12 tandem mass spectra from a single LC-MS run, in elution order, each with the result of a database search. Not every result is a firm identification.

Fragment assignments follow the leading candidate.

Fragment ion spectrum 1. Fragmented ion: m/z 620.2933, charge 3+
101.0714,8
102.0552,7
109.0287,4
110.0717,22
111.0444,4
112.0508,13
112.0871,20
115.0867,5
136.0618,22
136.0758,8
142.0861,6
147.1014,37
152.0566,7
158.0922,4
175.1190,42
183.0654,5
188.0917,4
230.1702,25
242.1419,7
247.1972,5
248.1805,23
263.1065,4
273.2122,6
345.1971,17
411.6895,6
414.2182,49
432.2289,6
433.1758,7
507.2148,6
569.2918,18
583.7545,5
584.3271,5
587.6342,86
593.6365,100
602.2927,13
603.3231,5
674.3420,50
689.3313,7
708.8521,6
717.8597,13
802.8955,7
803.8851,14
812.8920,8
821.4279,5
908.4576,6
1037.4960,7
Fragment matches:
175.12	y(1)
821.43	y(6)
908.46	y(7)
1037.50	y(8)
674.34	y(11)²⁺
345.20	b(1)
411.69	b(5)²⁺
583.75	b(8)²⁺
158.09	y(1)-NH3
708.85	y(12)-H3PO4²⁺
414.22	b(2)-H3PO4
587.63	p-H3PO4³⁺
101.07	Imm-Q
102.06	Imm-E
112.09	Imm-R-NH3
136.08	Imm-Y
230.17	intact tag
Potential peptides:
- (+229.16)-DS(+79.97)PGRESQYQNLR, probability 99%
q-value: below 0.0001; Measured neutral mass: 1857.858 Da

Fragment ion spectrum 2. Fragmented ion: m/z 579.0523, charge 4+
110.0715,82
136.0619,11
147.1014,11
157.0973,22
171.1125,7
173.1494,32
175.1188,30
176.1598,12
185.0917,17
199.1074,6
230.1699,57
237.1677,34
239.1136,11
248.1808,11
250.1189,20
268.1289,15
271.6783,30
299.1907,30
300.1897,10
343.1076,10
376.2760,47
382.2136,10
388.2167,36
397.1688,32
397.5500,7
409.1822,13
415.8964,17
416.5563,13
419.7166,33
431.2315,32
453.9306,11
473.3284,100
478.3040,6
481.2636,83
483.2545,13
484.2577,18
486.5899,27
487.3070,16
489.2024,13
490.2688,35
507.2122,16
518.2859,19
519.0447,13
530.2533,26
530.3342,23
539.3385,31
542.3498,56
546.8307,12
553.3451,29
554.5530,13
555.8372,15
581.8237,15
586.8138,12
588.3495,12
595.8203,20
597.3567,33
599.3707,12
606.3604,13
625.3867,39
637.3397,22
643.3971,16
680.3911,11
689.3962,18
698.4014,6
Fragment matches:
376.28	y(1)
473.33	y(2)
237.17	y(2)²⁺
419.72	y(5)²⁺
397.17	b(1)
595.82	b(6)²⁺
397.55	b(6)³⁺
431.23	b(7)³⁺
542.35	y(3)-H3PO4
271.68	y(3)-H3PO4²⁺
643.40	y(4)-H3PO4
581.82	y(9)-H3PO4²⁺
478.30	b(5)-H3PO4²⁺
518.29	b(5)-H2O²⁺
546.83	b(6)-H3PO4²⁺
586.81	b(6)-H2O²⁺
597.36	b(7)-H3PO4²⁺
637.34	b(7)-H2O²⁺
689.40	b(9)-H3PO4²⁺
554.55	p-H3PO4⁴⁺
157.10	int(PS-CO)
171.11	int(PT-CO)
185.09	int(PS)
199.11	int(PT)
239.11	int(TH)
110.07	Imm-H
230.17	intact tag
Potential peptides:
- (+229.16)-S(+79.97)PTK(+229.16)THTPSPTS(+79.97)PK(+229.16), probability 98%
Measured neutral mass: 2312.180 Da

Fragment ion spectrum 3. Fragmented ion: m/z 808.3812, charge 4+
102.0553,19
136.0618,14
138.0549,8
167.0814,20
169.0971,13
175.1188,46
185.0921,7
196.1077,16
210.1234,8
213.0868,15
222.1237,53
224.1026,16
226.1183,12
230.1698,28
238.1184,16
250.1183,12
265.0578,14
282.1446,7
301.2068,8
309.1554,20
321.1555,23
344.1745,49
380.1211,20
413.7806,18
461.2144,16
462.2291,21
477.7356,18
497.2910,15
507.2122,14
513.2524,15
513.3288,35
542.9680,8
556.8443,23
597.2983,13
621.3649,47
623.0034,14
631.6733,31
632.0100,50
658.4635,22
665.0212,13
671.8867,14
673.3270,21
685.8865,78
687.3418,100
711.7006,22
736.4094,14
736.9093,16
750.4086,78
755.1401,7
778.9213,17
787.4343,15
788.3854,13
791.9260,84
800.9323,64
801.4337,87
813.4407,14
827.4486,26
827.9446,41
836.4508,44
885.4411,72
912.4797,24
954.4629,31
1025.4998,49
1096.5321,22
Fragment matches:
175.12	y(1)
462.23	y(4)
687.34	y(6)
344.17	y(6)²⁺
788.39	y(7)
885.44	y(8)
301.21	b(1)
658.46	b(2)
413.78	b(4)²⁺
513.33	b(6)²⁺
556.84	b(7)²⁺
621.36	b(8)²⁺
685.89	b(9)²⁺
750.41	b(10)²⁺
800.93	b(11)²⁺
836.45	b(12)²⁺
954.46	y(9)-H3PO4
477.74	y(9)-H3PO4²⁺
1025.50	y(10)-H3PO4
513.25	y(10)-H3PO4²⁺
1096.53	y(11)-H3PO4
597.30	y(12)-H3PO4²⁺
791.93	b(11)-H2O²⁺
827.45	b(12)-H2O²⁺
827.94	b(12)-NH3²⁺
169.10	int(PA)
226.12	int(PQ)
265.06	int(S(+79.97)P)
102.06	Imm-E
230.17	intact tag
801.43	b(11)²⁺+i
Potential peptides:
- (+229.16)-AK(+229.16)PAAQSEEETATS(+79.97)PAAS(+79.97)PTPQSAER, probability 85%
- (+229.16)-AK(+229.16)PAAQSEEETAT(+79.97)SPAAS(+79.97)PTPQSAER, probability 10%
Measured neutral mass: 3229.496 Da

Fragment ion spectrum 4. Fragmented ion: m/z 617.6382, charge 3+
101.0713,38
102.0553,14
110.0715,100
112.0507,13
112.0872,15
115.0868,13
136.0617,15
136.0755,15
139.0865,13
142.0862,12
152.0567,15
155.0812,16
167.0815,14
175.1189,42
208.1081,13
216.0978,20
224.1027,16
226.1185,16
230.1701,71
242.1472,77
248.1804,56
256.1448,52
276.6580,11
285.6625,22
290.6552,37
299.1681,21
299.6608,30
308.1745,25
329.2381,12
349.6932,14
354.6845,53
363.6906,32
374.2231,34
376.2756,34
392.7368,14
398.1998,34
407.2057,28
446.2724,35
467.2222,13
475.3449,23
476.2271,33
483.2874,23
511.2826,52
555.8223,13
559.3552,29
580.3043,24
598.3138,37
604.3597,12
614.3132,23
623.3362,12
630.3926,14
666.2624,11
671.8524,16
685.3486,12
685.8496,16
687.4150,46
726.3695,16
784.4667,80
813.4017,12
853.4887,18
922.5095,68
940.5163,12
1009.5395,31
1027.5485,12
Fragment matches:
175.12	y(1)
446.27	y(4)
559.36	y(5)
630.39	y(6)
687.42	y(7)
784.47	y(8)
392.74	y(8)²⁺
374.22	b(2)
511.28	b(3)
256.14	b(3)²⁺
598.31	b(4)
299.66	b(4)²⁺
726.37	b(5)
363.69	b(5)²⁺
813.40	b(6)
407.21	b(6)²⁺
853.49	y(9)-H3PO4
940.52	y(10)-H3PO4
1027.55	y(11)-H3PO4
580.30	b(4)-H2O
290.66	b(4)-H2O²⁺
354.68	b(5)-H2O²⁺
398.20	b(6)-H2O²⁺
483.29	a(3)
155.08	int(PG)
216.10	int(SQ)
226.12	int(PGA)
101.07	Imm-Q
110.07	Imm-H
112.09	Imm-R-NH3
230.17	intact tag
Potential peptides:
- (+229.16)-GSHSQSSS(+79.97)PGALTLGR, probability 90%
- (+229.16)-GSHSQSS(+79.97)SPGALTLGR, probability 5%
Measured neutral mass: 1849.893 Da

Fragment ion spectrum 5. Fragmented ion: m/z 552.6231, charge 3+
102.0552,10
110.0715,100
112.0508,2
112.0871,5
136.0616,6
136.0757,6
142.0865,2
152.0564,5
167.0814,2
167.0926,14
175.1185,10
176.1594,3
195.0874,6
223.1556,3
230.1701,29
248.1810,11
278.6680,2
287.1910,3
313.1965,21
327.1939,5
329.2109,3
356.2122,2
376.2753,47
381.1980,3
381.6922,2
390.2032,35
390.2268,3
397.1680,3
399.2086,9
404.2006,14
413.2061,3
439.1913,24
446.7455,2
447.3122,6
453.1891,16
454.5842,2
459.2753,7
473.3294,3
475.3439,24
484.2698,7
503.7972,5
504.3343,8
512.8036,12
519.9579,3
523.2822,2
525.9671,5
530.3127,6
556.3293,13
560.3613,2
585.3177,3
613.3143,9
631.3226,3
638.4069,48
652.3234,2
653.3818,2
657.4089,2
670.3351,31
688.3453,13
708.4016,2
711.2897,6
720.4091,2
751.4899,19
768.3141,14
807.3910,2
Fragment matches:
376.28	y(1)
475.34	y(2)
638.41	y(3)
751.49	y(4)
287.19	b(1)
711.29	b(4)
768.31	b(5)
453.19	b(6)²⁺
356.21	b(2)-H3PO4
484.27	b(3)-H3PO4
613.31	b(4)-H3PO4
670.34	b(5)-H3PO4
807.39	b(6)-H3PO4
404.20	b(6)-H3PO4²⁺
167.09	int(GH-CO)
195.09	int(GH)
102.06	Imm-E
110.07	Imm-H
136.08	Imm-Y
230.17	intact tag
Potential peptides:
- (+229.16)-GS(+79.97)QEGHIYVK(+229.16), probability 99%
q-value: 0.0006; Measured neutral mass: 1654.847 Da

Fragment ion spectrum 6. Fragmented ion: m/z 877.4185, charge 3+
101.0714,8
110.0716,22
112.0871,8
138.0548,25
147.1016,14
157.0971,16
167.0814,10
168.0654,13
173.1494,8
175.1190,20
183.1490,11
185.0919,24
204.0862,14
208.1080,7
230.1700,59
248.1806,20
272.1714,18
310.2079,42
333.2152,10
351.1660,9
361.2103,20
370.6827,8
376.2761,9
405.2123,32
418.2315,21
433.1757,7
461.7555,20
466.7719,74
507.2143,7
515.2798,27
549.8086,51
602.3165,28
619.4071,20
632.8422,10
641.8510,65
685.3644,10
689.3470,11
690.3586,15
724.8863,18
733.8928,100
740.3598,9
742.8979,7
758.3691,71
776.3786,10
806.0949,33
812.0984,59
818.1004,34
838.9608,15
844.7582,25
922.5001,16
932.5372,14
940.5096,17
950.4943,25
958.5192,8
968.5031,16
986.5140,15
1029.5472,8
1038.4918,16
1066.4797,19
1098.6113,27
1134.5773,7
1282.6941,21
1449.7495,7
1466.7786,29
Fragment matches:
175.12	y(1)
619.41	y(3)
310.21	y(3)²⁺
932.54	y(6)
466.77	y(6)²⁺
361.21	b(1)
418.23	b(2)
515.28	b(3)
602.32	b(4)
689.35	b(5)
1066.48	b(8)
1098.61	y(8)-H3PO4
549.81	y(8)-H3PO4²⁺
1282.69	y(10)-H3PO4
641.85	y(10)-H3PO4²⁺
685.36	y(11)-H3PO4²⁺
1466.78	y(12)-H3PO4
733.89	y(12)-H3PO4²⁺
838.96	y(14)-H3PO4²⁺
758.37	b(6)-H3PO4
968.50	b(8)-H3PO4
333.22	a(1)
1038.49	a(8)
844.76	p-H3PO4³⁺
157.10	int(PS-CO)
167.08	int(PS-H2O)
185.09	int(PS)
112.09	Imm-R-NH3
230.17	intact tag
Potential peptides:
- (+229.16)-MGPSSS(+79.97)PIPSPSPS(+79.97)PTDSK(+229.16)R, probability 98%
Measured neutral mass: 2629.234 Da

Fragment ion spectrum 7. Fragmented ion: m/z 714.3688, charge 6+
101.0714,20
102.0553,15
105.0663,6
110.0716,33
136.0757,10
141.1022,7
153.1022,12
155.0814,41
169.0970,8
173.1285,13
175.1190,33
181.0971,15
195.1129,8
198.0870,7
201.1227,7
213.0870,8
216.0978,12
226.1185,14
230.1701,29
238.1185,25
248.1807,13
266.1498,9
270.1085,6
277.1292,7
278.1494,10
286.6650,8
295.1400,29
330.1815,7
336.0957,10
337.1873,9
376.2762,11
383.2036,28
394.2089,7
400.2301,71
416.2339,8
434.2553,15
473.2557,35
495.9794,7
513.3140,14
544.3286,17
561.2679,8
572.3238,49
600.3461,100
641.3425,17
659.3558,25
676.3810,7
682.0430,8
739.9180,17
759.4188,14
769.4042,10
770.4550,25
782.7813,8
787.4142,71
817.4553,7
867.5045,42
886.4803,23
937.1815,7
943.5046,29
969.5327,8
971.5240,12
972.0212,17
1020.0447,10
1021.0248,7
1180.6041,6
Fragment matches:
175.12	y(1)
400.23	y(3)
513.31	y(4)
600.35	y(5)
770.46	y(7)
867.50	y(8)
434.26	y(8)²⁺
416.23	b(2)
473.26	b(3)
572.32	b(4)
659.36	b(5)
787.41	b(6)
886.48	b(7)
943.50	b(8)
383.20	y(3)-NH3
769.40	b(6)-H2O
544.33	a(4)
759.42	a(6)
141.10	int(PA-CO)
155.08	int(GP)
169.10	int(PA)
173.13	int(IS-CO)
195.11	int(PP)
198.09	int(SQ-H2O)
201.12	int(IS)
213.09	int(DP)
216.10	int(SQ)
226.12	int(PQ)
266.15	int(PPA)
270.11	int(DPG)
336.10	int(PGT(+79.97))
101.07	Imm-Q
102.06	Imm-E
230.17	intact tag
Potential peptides:
- (+229.16)-GEGVSQVGPGT(+79.97)PPAPES(+79.97)PRK(+229.16)PISGVQGNDPGISLPQR, probability 55%
- (+229.16)-GEGVSQVGPGT(+79.97)PPAPESPRK(+229.16)PIS(+79.97)GVQGNDPGISLPQR, probability 20%
- (+229.16)-GEGVSQVGPGTPPAPES(+79.97)PRK(+229.16)PIS(+79.97)GVQGNDPGISLPQR, probability 10%
Measured neutral mass: 4280.169 Da

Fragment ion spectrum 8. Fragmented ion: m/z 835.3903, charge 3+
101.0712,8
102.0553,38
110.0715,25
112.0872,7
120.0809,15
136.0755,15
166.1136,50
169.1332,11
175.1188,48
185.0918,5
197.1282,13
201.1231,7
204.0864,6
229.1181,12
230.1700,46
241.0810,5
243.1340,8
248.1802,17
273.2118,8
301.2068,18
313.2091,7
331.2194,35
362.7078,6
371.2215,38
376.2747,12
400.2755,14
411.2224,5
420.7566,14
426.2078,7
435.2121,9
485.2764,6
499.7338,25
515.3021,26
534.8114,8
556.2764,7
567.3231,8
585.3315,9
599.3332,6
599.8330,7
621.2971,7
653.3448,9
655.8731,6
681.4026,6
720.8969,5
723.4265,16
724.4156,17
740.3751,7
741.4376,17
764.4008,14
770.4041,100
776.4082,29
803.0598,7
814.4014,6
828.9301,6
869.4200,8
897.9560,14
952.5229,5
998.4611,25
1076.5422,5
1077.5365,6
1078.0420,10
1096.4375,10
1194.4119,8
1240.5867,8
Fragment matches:
175.12	y(1)
331.22	y(2)
166.11	y(2)²⁺
741.44	y(6)
371.22	y(6)²⁺
420.76	y(7)²⁺
485.28	y(8)²⁺
534.81	y(9)²⁺
599.33	y(10)²⁺
655.87	y(11)²⁺
301.21	b(1)
400.28	b(2)
515.30	b(3)
1194.41	b(8)
313.21	y(2)-H2O
723.43	y(6)-H2O
724.42	y(6)-NH3
362.71	y(6)-NH3²⁺
952.52	y(8)-NH3
776.41	y(13)-NH3²⁺
1096.44	b(8)-H3PO4
273.21	a(1)
411.22	int(PVVD)
567.32	int(PVVDR)
102.06	Imm-E
112.09	Imm-R-NH3
230.17	intact tag
599.83	y(10)²⁺+i
Potential peptides:
- (+229.16)-AVDS(+79.97)S(+79.97)SEEIEVEVPVVDRR, probability 45%
- (+229.16)-AVDS(+79.97)SS(+79.97)EEIEVEVPVVDRR, probability 35%
- (+229.16)-AVDSS(+79.97)S(+79.97)EEIEVEVPVVDRR, probability 20%
Measured neutral mass: 2503.149 Da

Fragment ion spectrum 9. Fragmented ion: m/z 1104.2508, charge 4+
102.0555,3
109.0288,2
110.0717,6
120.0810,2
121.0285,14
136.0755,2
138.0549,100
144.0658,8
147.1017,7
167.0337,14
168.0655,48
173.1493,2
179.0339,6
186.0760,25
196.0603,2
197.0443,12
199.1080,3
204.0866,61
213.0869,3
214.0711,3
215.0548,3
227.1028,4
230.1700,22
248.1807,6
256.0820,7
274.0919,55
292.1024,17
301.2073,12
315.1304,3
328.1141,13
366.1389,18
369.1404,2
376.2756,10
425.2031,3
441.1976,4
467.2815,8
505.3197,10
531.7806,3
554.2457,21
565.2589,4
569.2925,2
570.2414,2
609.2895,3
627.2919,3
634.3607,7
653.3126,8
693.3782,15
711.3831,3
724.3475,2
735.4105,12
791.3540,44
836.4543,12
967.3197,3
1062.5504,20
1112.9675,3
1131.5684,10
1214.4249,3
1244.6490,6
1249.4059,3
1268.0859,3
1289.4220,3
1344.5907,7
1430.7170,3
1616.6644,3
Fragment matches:
376.28	y(1)
505.32	y(2)
634.36	y(3)
735.41	y(4)
836.45	y(5)
1062.55	y(7)
531.78	y(7)²⁺
301.21	b(1)
565.26	b(3)
791.35	b(5)
1344.59	b(10)
1131.57	y(8)-H3PO4
1244.65	y(9)-H3PO4
1430.72	y(11)-H3PO4
467.28	b(3)-H3PO4
693.38	b(5)-H3PO4
315.13	int(AQD)
328.11	int(PDD)
425.20	int(EPPT)
441.20	int(PDDL)
554.25	int(PPTEE)
570.24	int(PDDLE)
653.31	int(PPTEEV)
102.06	Imm-E
230.17	intact tag
Potential peptides:
- (+229.16)-APS(+79.97)PEPPTEEVAAETNSTPDDLEAQDALS(+79.97)PETTEEK(+229.16), probability 90%
Measured neutral mass: 4412.974 Da

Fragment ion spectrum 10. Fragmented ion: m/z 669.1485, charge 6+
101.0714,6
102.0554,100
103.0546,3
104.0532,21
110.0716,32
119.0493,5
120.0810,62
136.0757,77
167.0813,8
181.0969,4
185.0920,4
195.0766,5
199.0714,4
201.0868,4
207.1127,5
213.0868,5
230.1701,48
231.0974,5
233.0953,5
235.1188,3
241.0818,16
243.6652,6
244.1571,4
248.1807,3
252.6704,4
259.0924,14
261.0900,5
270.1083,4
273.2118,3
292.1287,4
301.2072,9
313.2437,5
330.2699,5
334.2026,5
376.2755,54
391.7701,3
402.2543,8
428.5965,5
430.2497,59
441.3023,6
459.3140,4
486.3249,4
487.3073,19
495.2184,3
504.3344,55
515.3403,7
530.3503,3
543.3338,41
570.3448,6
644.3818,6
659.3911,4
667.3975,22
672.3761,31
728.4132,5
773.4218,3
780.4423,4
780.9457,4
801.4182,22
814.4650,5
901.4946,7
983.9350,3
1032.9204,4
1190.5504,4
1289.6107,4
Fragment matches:
376.28	y(1)
504.33	y(2)
252.67	y(2)²⁺
667.40	y(3)
334.20	y(3)²⁺
814.47	y(4)
901.49	y(5)
780.44	y(9)²⁺
301.21	b(1)
430.25	b(2)
543.33	b(3)
672.38	b(4)
801.42	b(5)
1190.55	b(8)
1289.61	b(9)
486.32	y(2)-H2O
487.31	y(2)-NH3
244.16	y(2)-NH3²⁺
273.21	a(1)
402.25	a(2)
515.34	a(3)
644.38	a(4)
773.42	a(5)
201.09	int(AE)
213.09	int(ET-H2O)
231.10	int(ET)
233.10	int(EM-CO)
235.12	int(HP)
241.08	int(EE-H2O)
259.09	int(EE)
261.09	int(EM)
292.13	int(YQ)
441.30	int(TK(+229.16)-H2O)
459.31	int(TK(+229.16))
495.22	int(EEVH)
530.35	int(TK(+229.16)A)
659.39	int(ETK(+229.16)A)
101.07	Imm-Q
102.06	Imm-E
104.05	Imm-M
110.07	Imm-H
120.08	Imm-F
136.08	Imm-Y
230.17	intact tag
780.95	y(9)²⁺+i
Potential peptides:
- (+229.16)-AELEEMEEVHPS(+79.97)DEEEEETK(+229.16)AESFYQK(+229.16), probability 85%
- (+229.16)-AELEEMEEVHPSDEEEEET(+79.97)K(+229.16)AESFYQK(+229.16), probability 10%
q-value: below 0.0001; Measured neutral mass: 4008.847 Da

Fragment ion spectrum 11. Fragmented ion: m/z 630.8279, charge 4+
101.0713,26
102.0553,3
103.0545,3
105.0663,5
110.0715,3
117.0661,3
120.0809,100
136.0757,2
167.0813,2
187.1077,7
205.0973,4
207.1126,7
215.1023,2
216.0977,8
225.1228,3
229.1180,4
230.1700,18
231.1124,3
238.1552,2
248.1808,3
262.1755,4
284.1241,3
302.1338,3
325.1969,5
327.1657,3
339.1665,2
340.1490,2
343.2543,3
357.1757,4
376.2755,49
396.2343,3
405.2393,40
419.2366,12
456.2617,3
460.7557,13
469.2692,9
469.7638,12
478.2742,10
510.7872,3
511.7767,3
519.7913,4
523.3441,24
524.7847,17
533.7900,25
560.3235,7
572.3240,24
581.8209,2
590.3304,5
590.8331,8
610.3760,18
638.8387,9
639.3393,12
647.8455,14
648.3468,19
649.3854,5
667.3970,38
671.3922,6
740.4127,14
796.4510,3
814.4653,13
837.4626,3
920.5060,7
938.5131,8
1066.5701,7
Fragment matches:
376.28	y(1)
523.34	y(2)
262.18	y(2)²⁺
610.38	y(3)
667.40	y(4)
814.47	y(5)
343.25	b(1)
572.32	b(4)
671.39	b(5)
649.39	y(4)-H2O
325.20	y(4)-H2O²⁺
796.45	y(5)-H2O
740.41	b(6)-H3PO4
837.46	b(7)-H3PO4
938.51	b(8)-H3PO4
1066.57	b(9)-H3PO4
187.11	int(VS)
205.10	int(FG)
215.10	int(DV)
216.10	int(SQ)
229.12	int(ID)
284.12	int(DVS-H2O)
302.13	int(DVS)
327.17	int(PTQ)
357.18	int(QID)
101.07	Imm-Q
120.08	Imm-F
230.17	intact tag
Potential peptides:
- (+229.16)-LGGDVS(+79.97)PTQIDVSQFGSFK(+229.16), probability 99%
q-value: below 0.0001; Measured neutral mass: 2519.282 Da

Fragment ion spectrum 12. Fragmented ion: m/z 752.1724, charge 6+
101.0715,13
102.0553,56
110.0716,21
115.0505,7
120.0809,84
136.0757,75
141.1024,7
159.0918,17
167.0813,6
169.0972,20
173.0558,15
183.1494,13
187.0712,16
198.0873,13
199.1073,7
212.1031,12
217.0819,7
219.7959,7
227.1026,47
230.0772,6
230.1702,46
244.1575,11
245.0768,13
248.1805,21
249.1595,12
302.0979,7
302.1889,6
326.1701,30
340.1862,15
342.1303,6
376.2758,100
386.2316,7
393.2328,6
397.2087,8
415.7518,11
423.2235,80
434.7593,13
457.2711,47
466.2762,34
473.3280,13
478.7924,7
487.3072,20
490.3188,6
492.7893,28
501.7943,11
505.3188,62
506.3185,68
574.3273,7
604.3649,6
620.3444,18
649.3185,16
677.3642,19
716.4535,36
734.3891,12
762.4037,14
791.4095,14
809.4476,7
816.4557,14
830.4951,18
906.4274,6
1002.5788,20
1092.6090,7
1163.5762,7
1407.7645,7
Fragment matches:
376.28	y(1)
505.32	y(2)
620.34	y(3)
677.36	y(4)
734.39	y(5)
791.41	y(6)
906.43	y(7)
393.23	b(1)
506.32	b(2)
716.45	b(4)
830.50	b(5)
1002.58	b(7)
1407.76	b(10)
487.31	y(2)-H2O
244.16	y(2)-H2O²⁺
230.08	int(DGG)
302.10	int(DGE)
326.17	int(PLD)
340.19	int(PEL)
342.13	int(DPE)
397.21	int(PALD)
423.22	int(PPLD)
649.32	int(PPLDPE)
102.06	Imm-E
136.08	Imm-Y
230.17	intact tag
Potential peptides:
- (+229.16)-YLPLNTALYEPPLDPELPALDS(+79.97)DGDS(+79.97)DDGEDGGGDEK(+229.16), probability 70%
- (+229.16)-YLPLNTALY(+79.97)EPPLDPELPALDSDGDS(+79.97)DDGEDGGGDEK(+229.16), probability 10%
- (+229.16)-YLPLNTALY(+79.97)EPPLDPELPALDS(+79.97)DGDSDDGEDGGGDEK(+229.16), probability 10%
Measured neutral mass: 4506.991 Da

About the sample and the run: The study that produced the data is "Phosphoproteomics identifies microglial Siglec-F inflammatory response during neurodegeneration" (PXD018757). organism=Mus musculus. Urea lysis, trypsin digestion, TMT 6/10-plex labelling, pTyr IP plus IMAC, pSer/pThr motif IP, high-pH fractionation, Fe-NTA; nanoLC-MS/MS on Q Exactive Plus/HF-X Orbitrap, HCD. Conditions of this sample: method: TMT labelled, phosphopeptide enrichment, LC-MS/MS. Protein digestion was performed with trypsin. Fragmentation mode: HCD.